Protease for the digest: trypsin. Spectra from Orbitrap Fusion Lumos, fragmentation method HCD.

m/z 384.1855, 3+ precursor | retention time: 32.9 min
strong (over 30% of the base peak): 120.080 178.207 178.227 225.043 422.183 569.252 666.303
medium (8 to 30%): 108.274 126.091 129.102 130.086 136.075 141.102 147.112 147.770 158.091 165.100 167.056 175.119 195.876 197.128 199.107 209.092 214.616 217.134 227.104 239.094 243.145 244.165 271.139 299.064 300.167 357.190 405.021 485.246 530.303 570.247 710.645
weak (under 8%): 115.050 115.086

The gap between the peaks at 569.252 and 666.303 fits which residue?
The spacing of 97.051 matches proline (P), whose residue mass is 97.053.

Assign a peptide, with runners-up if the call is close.
NK(+114.04)QPFSC(+57.02)R
How sure: almost certain

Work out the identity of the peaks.
175.119 [y1], 422.183 [y3], 569.252 [y4], 666.303 [y5], 357.190 [b2], 485.246 [b3], 158.091 [y1-NH3], 120.080 [imm F]